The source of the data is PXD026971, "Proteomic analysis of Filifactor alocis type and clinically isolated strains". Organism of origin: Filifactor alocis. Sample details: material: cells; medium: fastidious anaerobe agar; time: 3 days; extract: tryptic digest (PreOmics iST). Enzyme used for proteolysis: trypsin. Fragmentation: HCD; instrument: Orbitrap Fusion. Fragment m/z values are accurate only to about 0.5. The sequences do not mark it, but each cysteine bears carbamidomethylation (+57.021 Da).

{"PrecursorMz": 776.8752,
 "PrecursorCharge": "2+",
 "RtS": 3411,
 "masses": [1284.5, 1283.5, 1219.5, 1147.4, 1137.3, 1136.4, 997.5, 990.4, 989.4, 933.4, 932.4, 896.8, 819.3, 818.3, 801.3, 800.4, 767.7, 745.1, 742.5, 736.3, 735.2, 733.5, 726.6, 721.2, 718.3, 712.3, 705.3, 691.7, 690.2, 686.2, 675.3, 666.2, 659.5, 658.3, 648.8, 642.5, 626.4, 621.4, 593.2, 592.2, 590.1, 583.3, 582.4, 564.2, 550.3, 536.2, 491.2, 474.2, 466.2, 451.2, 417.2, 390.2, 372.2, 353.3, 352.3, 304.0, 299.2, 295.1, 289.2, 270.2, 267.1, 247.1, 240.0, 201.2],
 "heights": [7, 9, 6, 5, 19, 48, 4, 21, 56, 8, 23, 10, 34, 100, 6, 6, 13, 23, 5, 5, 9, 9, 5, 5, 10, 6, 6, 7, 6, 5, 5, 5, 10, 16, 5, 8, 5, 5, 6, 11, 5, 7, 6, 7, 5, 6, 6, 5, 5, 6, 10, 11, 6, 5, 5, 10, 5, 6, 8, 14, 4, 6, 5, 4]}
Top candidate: IGVM(ox)FGNPETTTGGR
Reliability: high
Elemental formula: C65H105N19O23S | Calculated mass: 1551.7351 Da | Mass error: +0.5 ppm | Protein's organism: Filifactor alocis | Stretches of unproven order: I1-V3, G13-R15
Assigned peaks:
b3: 270.2
y3: 289.2
y4-H2O: 372.2
y4: 390.2
b4: 417.2
y5-NH3: 474.2
y5: 491.2
a5: 536.2
b5: 564.2
y6: 592.2
y12++: 642.5
b7-NH3: 718.3
y7: 721.2
b7: 735.2
b7 M+1: 736.3
precursor-H2O++: 767.7
y8-H2O: 800.4
y8: 818.3
y8 M+1: 819.3
y9: 932.4
y9 M+1: 933.4
y10: 989.4
y10 M+1: 990.4
y11: 1136.4
y11 M+1: 1137.3
y12: 1283.5
y12 M+1: 1284.5